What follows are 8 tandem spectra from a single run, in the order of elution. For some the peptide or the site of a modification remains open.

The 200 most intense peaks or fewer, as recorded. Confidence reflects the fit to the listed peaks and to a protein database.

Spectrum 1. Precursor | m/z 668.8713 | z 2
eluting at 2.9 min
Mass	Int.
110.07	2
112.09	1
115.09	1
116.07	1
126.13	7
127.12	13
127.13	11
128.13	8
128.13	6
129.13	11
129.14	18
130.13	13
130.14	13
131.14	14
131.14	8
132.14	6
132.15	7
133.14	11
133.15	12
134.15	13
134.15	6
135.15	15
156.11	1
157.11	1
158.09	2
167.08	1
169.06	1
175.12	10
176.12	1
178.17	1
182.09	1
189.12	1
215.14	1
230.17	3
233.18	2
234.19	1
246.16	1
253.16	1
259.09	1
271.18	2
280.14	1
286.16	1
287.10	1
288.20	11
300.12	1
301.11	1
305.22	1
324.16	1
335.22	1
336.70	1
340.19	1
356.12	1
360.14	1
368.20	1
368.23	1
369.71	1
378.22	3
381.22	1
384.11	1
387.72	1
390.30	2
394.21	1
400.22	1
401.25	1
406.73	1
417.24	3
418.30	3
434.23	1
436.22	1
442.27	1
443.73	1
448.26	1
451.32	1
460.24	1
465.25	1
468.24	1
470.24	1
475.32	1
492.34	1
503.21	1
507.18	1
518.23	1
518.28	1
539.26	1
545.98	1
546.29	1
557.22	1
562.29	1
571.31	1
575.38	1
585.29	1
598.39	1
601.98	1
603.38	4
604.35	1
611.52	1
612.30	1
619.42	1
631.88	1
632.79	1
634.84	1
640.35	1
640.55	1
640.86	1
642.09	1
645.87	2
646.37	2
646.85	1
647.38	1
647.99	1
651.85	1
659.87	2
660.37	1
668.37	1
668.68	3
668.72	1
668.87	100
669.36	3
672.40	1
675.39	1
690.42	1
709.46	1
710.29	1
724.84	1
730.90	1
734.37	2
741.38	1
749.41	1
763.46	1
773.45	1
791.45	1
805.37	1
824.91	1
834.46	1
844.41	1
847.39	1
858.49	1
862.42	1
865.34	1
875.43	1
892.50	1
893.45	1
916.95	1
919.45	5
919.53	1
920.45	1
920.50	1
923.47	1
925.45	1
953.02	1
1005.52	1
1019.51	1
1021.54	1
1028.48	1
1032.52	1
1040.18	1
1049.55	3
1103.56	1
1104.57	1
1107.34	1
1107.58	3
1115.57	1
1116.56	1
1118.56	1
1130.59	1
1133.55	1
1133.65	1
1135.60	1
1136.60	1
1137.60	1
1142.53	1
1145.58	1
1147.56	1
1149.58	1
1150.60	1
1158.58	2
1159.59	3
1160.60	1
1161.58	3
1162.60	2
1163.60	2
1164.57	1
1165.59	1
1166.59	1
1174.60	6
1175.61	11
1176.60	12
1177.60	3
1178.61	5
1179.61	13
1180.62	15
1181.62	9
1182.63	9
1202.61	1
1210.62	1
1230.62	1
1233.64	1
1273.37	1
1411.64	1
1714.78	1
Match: [TMTpro]-LGQSTEELR (firm, 99%)
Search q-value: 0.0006; Measured neutral mass: 1335.728 Da; Peptide ends: one end was not made by the enzyme; Residues whose order the peaks leave open: none
Peak identities: 175.12 = y1, 288.20 = y2, 417.24 = y3, 546.29 = y4, 734.37 = y6, 862.42 = y7, 919.45 = y8, 418.30 = b1, 475.32 = b2, 603.38 = b3, 690.42 = b4, 791.45 = b5, 920.50 = b6, 1049.55 = b7, 157.11 = y1-H2O, 158.09 = y1-NH3, 271.18 = y2-NH3, 400.22 = y3-NH3, 844.41 = y7-H2O, 672.40 = b4-H2O, 773.45 = b5-H2O, 1032.52 = b7-NH3, 1145.58 = b8-NH3, 390.30 = a1, 575.38 = a3, 763.46 = a5, 892.50 = a6, 1021.54 = a7, 659.87 = precursor-H2O++, 668.87 = precursor++, 360.14 = int(TEE), 112.09 = R-NH3 immonium, 305.22 = intact tag, 126.13 = reporter ion, 127.12 = reporter ion, 127.13 = reporter ion, 128.13 = reporter ion, 128.13 = reporter ion, 129.13 = reporter ion, 129.14 = reporter ion, 130.13 = reporter ion, 130.14 = reporter ion, 131.14 = reporter ion, 131.14 = reporter ion, 132.14 = reporter ion, 132.15 = reporter ion, 133.14 = reporter ion, 133.15 = reporter ion, 134.15 = reporter ion, 134.15 = reporter ion, 135.15 = reporter ion, 176.12 = y1 M+1, 660.37 = precursor-H2O++ M+1, 920.45 = y8 M+1

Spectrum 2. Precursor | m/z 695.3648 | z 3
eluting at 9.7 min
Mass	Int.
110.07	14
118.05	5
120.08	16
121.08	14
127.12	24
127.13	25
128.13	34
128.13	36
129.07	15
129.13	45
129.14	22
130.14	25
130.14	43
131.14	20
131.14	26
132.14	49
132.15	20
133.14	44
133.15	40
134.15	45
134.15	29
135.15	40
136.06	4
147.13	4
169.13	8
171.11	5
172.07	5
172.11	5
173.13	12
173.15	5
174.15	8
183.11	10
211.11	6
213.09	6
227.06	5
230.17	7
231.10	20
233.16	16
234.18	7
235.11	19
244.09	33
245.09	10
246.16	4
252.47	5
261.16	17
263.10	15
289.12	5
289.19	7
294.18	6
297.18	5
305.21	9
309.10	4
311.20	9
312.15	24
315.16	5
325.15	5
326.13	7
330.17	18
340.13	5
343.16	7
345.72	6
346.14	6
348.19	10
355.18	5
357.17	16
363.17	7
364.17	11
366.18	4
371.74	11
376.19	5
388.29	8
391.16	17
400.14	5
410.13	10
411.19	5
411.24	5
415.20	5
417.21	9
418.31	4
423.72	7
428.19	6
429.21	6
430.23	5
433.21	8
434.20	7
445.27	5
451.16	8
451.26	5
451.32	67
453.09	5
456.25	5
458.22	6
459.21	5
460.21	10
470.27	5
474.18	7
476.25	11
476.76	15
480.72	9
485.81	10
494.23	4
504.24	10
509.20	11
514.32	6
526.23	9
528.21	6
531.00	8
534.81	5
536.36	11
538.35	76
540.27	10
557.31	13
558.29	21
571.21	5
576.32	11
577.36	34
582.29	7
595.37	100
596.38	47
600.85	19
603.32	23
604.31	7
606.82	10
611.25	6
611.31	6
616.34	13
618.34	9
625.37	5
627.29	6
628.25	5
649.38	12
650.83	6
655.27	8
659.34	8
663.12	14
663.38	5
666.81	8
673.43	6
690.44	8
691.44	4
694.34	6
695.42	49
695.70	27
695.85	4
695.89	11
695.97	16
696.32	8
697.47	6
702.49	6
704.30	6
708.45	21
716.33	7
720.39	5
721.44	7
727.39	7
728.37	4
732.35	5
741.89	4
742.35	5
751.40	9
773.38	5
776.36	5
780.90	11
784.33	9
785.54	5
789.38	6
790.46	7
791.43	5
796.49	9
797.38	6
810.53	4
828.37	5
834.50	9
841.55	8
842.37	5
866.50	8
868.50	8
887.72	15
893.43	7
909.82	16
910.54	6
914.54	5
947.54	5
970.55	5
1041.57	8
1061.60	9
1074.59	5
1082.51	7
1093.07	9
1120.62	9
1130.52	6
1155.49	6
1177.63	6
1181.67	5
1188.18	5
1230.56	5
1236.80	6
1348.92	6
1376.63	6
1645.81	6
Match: GADFLVTEVENGGSLGSK[TMTpro] (good, 90%)
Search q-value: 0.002; Measured neutral mass: 2083.073 Da; Residues whose order the peaks leave open: G1-D3, T7-S14
Peak identities: 451.32 = y1, 538.35 = y2, 595.37 = y3, 708.45 = y4, 244.09 = b3, 391.16 = b4, 504.24 = b5, 603.32 = b6, 1376.63 = b14, 577.36 = y3-H2O, 289.19 = y3-H2O++, 690.44 = y4-H2O, 345.72 = y4-H2O++, 834.50 = y6-H2O, 363.17 = a4, 476.25 = a5, 312.15 = int(VTE-H2O), 315.16 = int(GGSL), 330.17 = int(VTE), 459.21 = int(TEVE), 120.08 = F immonium, 305.21 = intact tag, 127.12 = reporter ion, 127.13 = reporter ion, 128.13 = reporter ion, 128.13 = reporter ion, 129.13 = reporter ion, 129.14 = reporter ion, 130.14 = reporter ion, 130.14 = reporter ion, 131.14 = reporter ion, 131.14 = reporter ion, 132.14 = reporter ion, 132.15 = reporter ion, 133.14 = reporter ion, 133.15 = reporter ion, 134.15 = reporter ion, 134.15 = reporter ion, 135.15 = reporter ion, 596.38 = y3 M+1, 691.44 = y4-H2O M+1

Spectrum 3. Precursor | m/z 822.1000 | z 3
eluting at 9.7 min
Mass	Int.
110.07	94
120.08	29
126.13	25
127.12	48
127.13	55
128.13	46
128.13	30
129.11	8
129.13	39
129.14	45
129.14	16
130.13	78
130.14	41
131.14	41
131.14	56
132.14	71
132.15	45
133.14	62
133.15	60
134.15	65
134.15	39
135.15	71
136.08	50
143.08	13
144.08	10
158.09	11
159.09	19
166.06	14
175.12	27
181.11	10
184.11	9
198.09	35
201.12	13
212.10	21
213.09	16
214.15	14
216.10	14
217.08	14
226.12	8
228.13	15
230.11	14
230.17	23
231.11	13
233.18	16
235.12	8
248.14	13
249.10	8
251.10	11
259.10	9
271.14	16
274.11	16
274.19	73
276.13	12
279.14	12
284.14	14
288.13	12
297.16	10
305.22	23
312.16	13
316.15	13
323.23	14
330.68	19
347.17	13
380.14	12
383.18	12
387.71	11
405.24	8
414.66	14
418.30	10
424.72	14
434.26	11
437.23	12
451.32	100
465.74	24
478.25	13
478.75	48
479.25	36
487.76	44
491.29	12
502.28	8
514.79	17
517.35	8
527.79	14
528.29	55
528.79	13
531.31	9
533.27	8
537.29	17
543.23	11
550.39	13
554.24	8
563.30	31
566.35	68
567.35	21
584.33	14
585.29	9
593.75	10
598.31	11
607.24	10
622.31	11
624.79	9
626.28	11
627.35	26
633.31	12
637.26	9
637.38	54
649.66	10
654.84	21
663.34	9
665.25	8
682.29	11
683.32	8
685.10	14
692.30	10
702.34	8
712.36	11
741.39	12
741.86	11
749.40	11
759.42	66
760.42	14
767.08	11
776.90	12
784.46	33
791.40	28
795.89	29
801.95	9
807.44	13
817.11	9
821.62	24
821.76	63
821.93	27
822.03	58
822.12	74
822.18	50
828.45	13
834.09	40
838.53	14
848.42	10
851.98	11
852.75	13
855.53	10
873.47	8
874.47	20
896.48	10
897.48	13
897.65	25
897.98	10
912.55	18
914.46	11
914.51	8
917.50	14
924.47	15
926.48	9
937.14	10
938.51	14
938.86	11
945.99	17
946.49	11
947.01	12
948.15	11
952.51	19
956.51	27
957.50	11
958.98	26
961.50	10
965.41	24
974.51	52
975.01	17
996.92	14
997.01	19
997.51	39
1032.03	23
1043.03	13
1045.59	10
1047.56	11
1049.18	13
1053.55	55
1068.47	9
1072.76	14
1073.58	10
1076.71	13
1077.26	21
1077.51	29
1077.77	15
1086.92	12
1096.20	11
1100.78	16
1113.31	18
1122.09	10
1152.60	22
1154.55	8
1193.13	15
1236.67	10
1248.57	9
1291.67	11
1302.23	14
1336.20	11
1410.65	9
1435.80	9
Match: [TMTpro]-EEPVNTVYSEVQFADK[TMTpro] with an M+1 precursor (good, 90%)
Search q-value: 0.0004; Measured neutral mass: 2463.278 Da (M+1 peak); Residues whose order the peaks leave open: P3-V4, Y8-F13
Peak identities: 451.32 = y1, 566.35 = y2, 637.38 = y3, 434.26 = b1, 563.30 = b2, 759.42 = b4, 873.47 = b5, 974.51 = b6, 1073.58 = b7, 956.51 = b6-H2O, 1045.59 = a7, 821.76 = precursor+++, 316.15 = int(SEV), 347.17 = int(QFA), 380.14 = int(YSE), 120.08 = F immonium, 136.08 = Y immonium, 305.22 = intact tag, 126.13 = reporter ion, 127.12 = reporter ion, 127.13 = reporter ion, 128.13 = reporter ion, 128.13 = reporter ion, 129.13 = reporter ion, 129.14 = reporter ion, 129.14 = reporter ion, 130.13 = reporter ion, 130.14 = reporter ion, 131.14 = reporter ion, 131.14 = reporter ion, 132.14 = reporter ion, 132.15 = reporter ion, 133.14 = reporter ion, 133.15 = reporter ion, 134.15 = reporter ion, 134.15 = reporter ion, 135.15 = reporter ion, 567.35 = y2 M+1, 760.42 = b4 M+1, 957.50 = b6-H2O M+1

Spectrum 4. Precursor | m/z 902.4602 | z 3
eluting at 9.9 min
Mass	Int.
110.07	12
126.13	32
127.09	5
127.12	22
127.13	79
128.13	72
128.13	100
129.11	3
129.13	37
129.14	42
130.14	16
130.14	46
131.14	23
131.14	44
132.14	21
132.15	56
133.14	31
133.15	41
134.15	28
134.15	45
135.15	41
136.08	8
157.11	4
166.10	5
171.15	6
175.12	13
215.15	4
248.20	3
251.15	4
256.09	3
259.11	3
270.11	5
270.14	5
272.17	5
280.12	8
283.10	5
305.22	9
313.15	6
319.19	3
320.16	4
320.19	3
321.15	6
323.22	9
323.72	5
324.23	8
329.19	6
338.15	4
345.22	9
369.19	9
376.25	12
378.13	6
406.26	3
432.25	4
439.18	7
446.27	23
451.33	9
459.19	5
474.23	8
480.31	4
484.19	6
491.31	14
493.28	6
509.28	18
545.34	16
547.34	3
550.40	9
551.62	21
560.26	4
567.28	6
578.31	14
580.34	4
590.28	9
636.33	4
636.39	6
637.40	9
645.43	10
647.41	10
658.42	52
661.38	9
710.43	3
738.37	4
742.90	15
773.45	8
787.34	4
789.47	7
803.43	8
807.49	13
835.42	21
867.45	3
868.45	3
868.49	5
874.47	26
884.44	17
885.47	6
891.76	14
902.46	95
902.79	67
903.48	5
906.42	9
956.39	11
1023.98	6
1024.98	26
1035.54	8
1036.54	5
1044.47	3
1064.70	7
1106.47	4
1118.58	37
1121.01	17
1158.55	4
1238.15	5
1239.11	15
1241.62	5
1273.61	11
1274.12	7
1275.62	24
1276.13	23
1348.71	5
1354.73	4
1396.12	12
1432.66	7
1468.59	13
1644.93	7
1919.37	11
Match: [TMTpro]-AK[TMTpro]EN[Deamidated]SEESGEFDDLVSALR (fair, 65%) or [TMTpro]-AK[TMTpro]ENSEESGEFDDLVSALR with an M+1 precursor (speculative, 10%)
Deamidation and a 13C precursor both add about 1 Da.
Measured neutral mass: 2704.359 Da
Peak identities, taking the likeliest candidate: 175.12 = y1, 446.27 = y4, 545.34 = y5, 658.42 = y6, 773.45 = y7, 1035.54 = y9, 376.25 = b1, 742.90 = b8++, 157.11 = y1-H2O, 509.28 = y9-H2O++, 902.46 = precursor+++, 129.11 = R immonium, 126.13 = reporter ion, 127.12 = reporter ion, 127.13 = reporter ion, 128.13 = reporter ion, 128.13 = reporter ion, 129.13 = reporter ion, 129.14 = reporter ion, 130.14 = reporter ion, 130.14 = reporter ion, 131.14 = reporter ion, 131.14 = reporter ion, 132.14 = reporter ion, 132.15 = reporter ion, 133.14 = reporter ion, 133.15 = reporter ion, 134.15 = reporter ion, 134.15 = reporter ion, 135.15 = reporter ion, 902.79 = precursor+++ M+1, 1036.54 = y9 M+1

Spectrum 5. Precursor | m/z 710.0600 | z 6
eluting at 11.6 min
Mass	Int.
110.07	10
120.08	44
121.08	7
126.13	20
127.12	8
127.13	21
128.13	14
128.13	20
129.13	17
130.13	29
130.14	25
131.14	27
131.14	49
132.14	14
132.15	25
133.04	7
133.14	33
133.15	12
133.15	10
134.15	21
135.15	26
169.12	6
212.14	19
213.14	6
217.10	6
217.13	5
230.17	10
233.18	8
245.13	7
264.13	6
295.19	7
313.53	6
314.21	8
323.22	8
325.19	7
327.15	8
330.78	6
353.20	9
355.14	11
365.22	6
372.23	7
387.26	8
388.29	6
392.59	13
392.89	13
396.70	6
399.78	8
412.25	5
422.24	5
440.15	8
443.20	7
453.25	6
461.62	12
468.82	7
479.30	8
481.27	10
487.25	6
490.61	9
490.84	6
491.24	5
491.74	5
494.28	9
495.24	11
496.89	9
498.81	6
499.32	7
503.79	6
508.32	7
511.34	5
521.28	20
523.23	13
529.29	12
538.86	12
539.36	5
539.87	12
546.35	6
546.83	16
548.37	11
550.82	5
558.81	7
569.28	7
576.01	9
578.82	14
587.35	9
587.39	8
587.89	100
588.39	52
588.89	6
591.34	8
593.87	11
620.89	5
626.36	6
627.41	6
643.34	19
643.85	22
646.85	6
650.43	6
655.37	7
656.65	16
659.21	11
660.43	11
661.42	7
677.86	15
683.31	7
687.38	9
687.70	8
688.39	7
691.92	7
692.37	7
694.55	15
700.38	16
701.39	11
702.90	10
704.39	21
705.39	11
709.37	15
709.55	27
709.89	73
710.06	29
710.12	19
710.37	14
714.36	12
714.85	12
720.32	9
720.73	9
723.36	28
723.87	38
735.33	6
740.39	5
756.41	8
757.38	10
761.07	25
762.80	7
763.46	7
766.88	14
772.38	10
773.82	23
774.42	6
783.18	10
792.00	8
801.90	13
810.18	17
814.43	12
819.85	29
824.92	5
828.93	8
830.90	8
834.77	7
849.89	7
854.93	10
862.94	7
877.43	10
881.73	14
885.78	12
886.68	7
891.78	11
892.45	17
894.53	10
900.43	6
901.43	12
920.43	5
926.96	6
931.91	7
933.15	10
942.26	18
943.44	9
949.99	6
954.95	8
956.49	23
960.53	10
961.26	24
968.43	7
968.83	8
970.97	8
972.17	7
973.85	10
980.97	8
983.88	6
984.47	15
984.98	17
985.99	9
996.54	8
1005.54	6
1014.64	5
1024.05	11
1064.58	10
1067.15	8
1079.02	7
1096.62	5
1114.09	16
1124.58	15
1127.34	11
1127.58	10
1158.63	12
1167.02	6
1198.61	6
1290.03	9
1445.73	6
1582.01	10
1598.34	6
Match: [TMTpro]-K[TMTpro]C[Carbamidomethyl]C[Carbamidomethyl]VEC[Carbamidomethyl]PPC[Carbamidomethyl]PAPPVAGPSVFLFPPK[TMTpro]PK[TMTpro] with an M+2 precursor (good, 90%)
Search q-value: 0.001; Measured neutral mass: 4254.316 Da (M+2 peak); Residues whose order the peaks leave open: K1-C3, P7-C9, P10-A11, P12-V19, F20-L21, P26-K27
Peak identities: 548.37 = y2, 490.84 = y3++, 587.89 = y5++, 661.42 = y6++, 1582.01 = y8, 762.80 = y16+++, 529.29 = b3++, 578.82 = b4++, 643.34 = b5++, 1445.73 = b6, 723.36 = b6++, 900.43 = b9++, 984.47 = b11++, 714.36 = b6-H2O++, 714.85 = b6-NH3++, 325.19 = int(PVAG), 355.14 = int(C[Carbamidomethyl]PP), 365.22 = int(APPV), 422.24 = int(PPVAG), 523.23 = int(PPC[Carbamidomethyl]PA), 627.41 = int(PPK[TMTpro]), 120.08 = F immonium, 133.04 = C(cam) immonium, 126.13 = reporter ion, 127.12 = reporter ion, 127.13 = reporter ion, 128.13 = reporter ion, 128.13 = reporter ion, 129.13 = reporter ion, 130.13 = reporter ion, 130.14 = reporter ion, 131.14 = reporter ion, 131.14 = reporter ion, 132.14 = reporter ion, 132.15 = reporter ion, 133.14 = reporter ion, 133.15 = reporter ion, 133.15 = reporter ion, 134.15 = reporter ion, 135.15 = reporter ion, 121.08 = F immonium M+1, 588.39 = y5++ M+1, 588.89 = y5++ M+2, 643.85 = b5++ M+1, 723.87 = b6++ M+1, 984.98 = b11++ M+1

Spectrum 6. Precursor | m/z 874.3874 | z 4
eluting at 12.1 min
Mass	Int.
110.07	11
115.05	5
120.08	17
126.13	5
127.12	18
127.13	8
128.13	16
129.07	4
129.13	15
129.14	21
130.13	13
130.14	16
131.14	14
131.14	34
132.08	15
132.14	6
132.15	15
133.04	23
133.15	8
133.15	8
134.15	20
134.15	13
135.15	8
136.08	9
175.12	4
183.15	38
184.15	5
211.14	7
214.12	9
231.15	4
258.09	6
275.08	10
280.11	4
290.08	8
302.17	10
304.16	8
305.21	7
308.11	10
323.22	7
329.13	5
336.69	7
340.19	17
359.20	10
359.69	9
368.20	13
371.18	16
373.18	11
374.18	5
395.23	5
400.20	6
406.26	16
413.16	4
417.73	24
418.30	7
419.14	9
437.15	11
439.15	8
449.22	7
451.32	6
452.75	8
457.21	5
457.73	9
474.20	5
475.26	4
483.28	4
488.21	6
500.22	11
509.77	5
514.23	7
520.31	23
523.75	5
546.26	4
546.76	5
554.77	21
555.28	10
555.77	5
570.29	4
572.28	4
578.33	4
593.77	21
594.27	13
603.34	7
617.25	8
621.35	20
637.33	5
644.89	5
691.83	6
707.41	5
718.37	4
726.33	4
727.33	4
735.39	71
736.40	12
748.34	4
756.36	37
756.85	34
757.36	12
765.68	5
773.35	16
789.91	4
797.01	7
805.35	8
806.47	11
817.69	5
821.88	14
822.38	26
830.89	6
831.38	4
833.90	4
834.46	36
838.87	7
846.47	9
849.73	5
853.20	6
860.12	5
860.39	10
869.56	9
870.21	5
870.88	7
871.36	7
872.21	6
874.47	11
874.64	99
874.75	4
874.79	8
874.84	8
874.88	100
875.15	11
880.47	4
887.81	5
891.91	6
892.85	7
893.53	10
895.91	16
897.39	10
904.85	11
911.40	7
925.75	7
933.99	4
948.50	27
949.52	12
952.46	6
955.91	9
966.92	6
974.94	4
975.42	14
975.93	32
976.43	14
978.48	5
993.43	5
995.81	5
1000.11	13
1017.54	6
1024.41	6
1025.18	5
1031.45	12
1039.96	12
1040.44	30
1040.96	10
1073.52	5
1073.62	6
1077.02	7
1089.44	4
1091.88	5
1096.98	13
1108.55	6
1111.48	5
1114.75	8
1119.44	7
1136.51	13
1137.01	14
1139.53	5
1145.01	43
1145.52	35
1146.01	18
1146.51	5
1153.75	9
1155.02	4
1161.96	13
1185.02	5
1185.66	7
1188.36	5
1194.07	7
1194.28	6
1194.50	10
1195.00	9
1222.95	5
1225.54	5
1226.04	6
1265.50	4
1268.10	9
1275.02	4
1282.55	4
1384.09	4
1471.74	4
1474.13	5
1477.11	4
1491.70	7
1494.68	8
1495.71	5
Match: [TMTpro]-TNTNVNC[Carbamidomethyl]PIEC[Carbamidomethyl]FMPLDVQADREDS[Phospho]RE (firm, 98%)
Measured neutral mass: 3493.520 Da; Residues whose order the peaks leave open: P8-E10, C11-F12, P14-S24, R25-E26
Peak identities: 304.16 = y2, 805.35 = y13++, 870.88 = y14++, 1024.41 = y16++, 406.26 = b1, 520.31 = b2, 621.35 = b3, 735.39 = b4, 834.46 = b5, 948.50 = b6, 1108.55 = b7, 373.18 = y3-H3PO4, 488.21 = y4-H3PO4, 617.25 = y5-H3PO4, 773.35 = y6-H3PO4, 593.77 = y10-H3PO4++, 756.36 = y13-H3PO4++, 821.88 = y14-H3PO4++, 975.42 = y16-H3PO4++, 1039.96 = y17-H3PO4++, 1145.01 = y19-H3PO4++, 1265.50 = y20-NH3++, 603.34 = b3-H2O, 718.37 = b4-NH3, 806.47 = a5, 340.19 = int(PIE), 371.18 = int(C[Carbamidomethyl]PI), 419.14 = int(EC[Carbamidomethyl]F-H2O), 437.15 = int(EC[Carbamidomethyl]F), 457.21 = int(MPLD), 120.08 = F immonium, 133.04 = C(cam) immonium, 305.21 = intact tag, 126.13 = reporter ion, 127.12 = reporter ion, 127.13 = reporter ion, 128.13 = reporter ion, 129.13 = reporter ion, 129.14 = reporter ion, 130.13 = reporter ion, 130.14 = reporter ion, 131.14 = reporter ion, 131.14 = reporter ion, 132.14 = reporter ion, 132.15 = reporter ion, 133.15 = reporter ion, 133.15 = reporter ion, 134.15 = reporter ion, 134.15 = reporter ion, 135.15 = reporter ion, 374.18 = y3-H3PO4 M+1, 594.27 = y10-H3PO4++ M+1, 736.40 = b4 M+1, 756.85 = y13-H3PO4++ M+1, 757.36 = y13-H3PO4++ M+2, 822.38 = y14-H3PO4++ M+1, 975.93 = y16-H3PO4++ M+1, 976.43 = y16-H3PO4++ M+2, 1145.52 = y19-H3PO4++ M+1, 1146.01 = y19-H3PO4++ M+2, 1146.51 = y19-H3PO4++ M+3

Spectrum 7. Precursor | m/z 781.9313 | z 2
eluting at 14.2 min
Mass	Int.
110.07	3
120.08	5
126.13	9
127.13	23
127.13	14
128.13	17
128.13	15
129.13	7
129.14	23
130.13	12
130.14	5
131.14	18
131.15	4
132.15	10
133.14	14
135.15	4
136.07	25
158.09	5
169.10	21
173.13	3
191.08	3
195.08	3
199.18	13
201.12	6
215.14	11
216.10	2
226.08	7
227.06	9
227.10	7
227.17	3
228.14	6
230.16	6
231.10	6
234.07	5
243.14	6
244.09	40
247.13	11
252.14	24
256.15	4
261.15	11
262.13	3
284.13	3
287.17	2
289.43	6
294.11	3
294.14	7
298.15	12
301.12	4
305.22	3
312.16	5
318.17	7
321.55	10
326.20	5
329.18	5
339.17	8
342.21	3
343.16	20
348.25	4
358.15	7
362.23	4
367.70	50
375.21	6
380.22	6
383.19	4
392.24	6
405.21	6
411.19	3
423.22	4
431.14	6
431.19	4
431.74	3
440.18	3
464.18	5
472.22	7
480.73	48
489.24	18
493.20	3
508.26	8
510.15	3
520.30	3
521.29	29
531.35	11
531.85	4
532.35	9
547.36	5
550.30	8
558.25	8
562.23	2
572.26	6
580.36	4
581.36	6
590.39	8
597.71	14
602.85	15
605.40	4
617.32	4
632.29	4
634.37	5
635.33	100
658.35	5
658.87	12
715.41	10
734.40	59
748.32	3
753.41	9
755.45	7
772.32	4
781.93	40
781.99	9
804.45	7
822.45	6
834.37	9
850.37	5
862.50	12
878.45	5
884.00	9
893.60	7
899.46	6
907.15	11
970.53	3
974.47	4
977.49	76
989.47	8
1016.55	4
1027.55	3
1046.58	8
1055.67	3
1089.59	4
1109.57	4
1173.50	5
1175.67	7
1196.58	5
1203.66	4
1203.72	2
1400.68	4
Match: [TMTpro]-SENVQDLLLLD (firm, 99%)
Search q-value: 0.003; Measured neutral mass: 1561.848 Da; Peptide ends: one end was not made by the enzyme; Residues whose order the peaks leave open: Q5-D6, L10-D11
Peak identities: 247.13 = y2, 392.24 = b1, 521.29 = b2, 635.33 = b3, 734.40 = b4, 977.49 = b6, 1203.66 = b8, 342.21 = y3-H2O, 617.32 = b3-H2O, 781.93 = precursor++, 343.16 = int(ENV), 126.13 = reporter ion, 127.13 = reporter ion, 127.13 = reporter ion, 128.13 = reporter ion, 128.13 = reporter ion, 129.13 = reporter ion, 129.14 = reporter ion, 130.13 = reporter ion, 130.14 = reporter ion, 131.14 = reporter ion, 131.15 = reporter ion, 132.15 = reporter ion, 133.14 = reporter ion, 135.15 = reporter ion

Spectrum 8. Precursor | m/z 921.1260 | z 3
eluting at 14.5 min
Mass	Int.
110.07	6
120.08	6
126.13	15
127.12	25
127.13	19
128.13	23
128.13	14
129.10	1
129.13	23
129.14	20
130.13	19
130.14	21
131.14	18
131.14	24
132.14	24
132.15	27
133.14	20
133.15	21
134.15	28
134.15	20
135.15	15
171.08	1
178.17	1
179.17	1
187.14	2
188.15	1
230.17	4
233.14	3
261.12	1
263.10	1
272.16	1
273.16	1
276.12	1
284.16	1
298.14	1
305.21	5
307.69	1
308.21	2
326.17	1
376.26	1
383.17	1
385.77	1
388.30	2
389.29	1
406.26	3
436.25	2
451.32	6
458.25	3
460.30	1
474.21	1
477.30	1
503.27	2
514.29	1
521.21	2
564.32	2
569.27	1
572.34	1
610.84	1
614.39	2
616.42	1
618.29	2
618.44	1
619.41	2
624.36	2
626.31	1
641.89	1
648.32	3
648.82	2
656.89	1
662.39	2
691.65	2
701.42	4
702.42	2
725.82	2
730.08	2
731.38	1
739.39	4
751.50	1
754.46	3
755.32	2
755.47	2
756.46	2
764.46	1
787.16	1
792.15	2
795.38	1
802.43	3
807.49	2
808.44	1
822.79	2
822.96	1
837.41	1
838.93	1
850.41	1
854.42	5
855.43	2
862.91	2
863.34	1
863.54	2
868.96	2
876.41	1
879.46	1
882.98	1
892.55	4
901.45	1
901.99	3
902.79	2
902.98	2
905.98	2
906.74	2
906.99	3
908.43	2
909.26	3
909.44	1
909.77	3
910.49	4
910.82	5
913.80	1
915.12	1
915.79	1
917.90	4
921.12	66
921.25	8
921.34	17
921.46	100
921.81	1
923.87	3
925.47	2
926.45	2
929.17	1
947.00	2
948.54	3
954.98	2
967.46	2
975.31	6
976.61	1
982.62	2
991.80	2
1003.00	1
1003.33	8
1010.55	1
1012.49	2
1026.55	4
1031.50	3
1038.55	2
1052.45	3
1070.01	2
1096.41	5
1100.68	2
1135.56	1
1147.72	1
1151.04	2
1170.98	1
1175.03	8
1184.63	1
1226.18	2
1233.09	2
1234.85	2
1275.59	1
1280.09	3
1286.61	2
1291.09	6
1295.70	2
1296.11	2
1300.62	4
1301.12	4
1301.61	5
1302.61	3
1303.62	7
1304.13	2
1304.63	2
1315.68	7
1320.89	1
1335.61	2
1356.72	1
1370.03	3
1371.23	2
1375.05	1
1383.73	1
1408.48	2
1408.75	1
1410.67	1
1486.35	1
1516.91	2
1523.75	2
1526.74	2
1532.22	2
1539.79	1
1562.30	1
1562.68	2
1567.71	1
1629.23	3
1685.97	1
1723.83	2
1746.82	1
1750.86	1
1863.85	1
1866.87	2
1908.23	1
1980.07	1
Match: [TMTpro]-TAFDDAIAELDTLNEDSYK[TMTpro] and a sodium ion in place of a proton (+21.982 Da), position not fixed by the fragments (good, 90%)
Measured neutral mass: 2760.356 Da
Peak identities: 451.32 = y1, 614.39 = y2, 307.69 = y2++, 701.42 = y3, 967.46 = y5, 648.32 = y8++, 1410.67 = y9, 1523.75 = y10, 1723.83 = y12, 406.26 = b1, 477.30 = b2, 624.36 = b3, 739.39 = b4, 854.42 = b5, 925.47 = b6, 1038.55 = b7, 1003.00 = y15-H2O++, 1010.55 = a7, 915.12 = precursor-H2O+++, 921.12 = precursor+++, 120.08 = F immonium, 305.21 = intact tag, 126.13 = reporter ion, 127.12 = reporter ion, 127.13 = reporter ion, 128.13 = reporter ion, 128.13 = reporter ion, 129.13 = reporter ion, 129.14 = reporter ion, 130.13 = reporter ion, 130.14 = reporter ion, 131.14 = reporter ion, 131.14 = reporter ion, 132.14 = reporter ion, 132.15 = reporter ion, 133.14 = reporter ion, 133.15 = reporter ion, 134.15 = reporter ion, 134.15 = reporter ion, 135.15 = reporter ion, 648.82 = y8++ M+1, 702.42 = y3 M+1, 921.46 = precursor+++ M+1

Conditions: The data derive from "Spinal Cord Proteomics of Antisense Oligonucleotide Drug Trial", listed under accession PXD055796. Species sampled: Homo sapiens. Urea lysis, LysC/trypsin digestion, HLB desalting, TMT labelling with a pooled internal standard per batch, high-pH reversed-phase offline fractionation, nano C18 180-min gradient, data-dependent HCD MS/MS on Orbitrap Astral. The sample: run type: fraction series; material: spinal cord tissue; extract: high-pH reversed-phase peptide fraction; fraction: 55. Proteolysis: trypsin. The mass spectrometer used was Orbitrap Astral, with HCD as the fragmentation method.